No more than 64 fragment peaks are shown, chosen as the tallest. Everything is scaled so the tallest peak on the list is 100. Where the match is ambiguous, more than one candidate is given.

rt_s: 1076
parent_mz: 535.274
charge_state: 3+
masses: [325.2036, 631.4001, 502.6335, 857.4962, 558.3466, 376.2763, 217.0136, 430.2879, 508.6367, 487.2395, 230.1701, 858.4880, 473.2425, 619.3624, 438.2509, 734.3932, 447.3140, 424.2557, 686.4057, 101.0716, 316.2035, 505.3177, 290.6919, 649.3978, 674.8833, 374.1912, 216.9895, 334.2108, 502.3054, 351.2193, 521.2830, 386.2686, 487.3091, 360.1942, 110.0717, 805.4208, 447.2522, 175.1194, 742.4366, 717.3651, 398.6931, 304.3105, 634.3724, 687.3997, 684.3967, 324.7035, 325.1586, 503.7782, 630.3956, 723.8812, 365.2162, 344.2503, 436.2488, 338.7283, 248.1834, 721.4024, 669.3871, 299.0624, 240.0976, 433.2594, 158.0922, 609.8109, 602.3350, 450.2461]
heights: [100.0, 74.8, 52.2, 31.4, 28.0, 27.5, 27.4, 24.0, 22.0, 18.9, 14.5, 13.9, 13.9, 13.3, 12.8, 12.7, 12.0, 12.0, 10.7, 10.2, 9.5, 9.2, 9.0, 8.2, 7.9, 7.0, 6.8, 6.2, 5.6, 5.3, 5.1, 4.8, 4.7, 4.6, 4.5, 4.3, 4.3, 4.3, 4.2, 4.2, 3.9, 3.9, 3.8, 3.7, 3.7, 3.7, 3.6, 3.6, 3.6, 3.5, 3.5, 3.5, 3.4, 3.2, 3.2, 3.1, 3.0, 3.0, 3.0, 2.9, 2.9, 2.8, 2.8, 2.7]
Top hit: [TMT6plex]-HGEQDSSLAFQR (probable, 90%)
Chemical formula: C65[13C]4H107N20[15N]O23
Theoretical neutral mass: 1602.7953 Da
Intensity explained: 9%
Bond coverage: 7 of 11
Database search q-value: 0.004
Protein match: Secretion regulating guanine nucleotide exchange factor (Sergef, A0A8I6AL11)
Protein positions: 309-320
Observed mass: 1602.800 Da
Interpreted peaks: imm(Q) at 101.0716, imm(H) at 110.0717, y1-NH3 at 158.0922, y1 at 175.1194, intact tag at 230.1701, b5^2 at 398.6931, b2 at 424.2557, y3 at 450.2461, y4 at 521.2830, y5 at 634.3724, y6 at 721.4024

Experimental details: This one is from Rattus norvegicus. Sample conditions: material: adenohypophysis; multiplexed conditions: negative control and GnRH (gonadorelin) treated. Digest: trypsin. The instrument was Q Exactive HF, and the fragmentation method was HCD.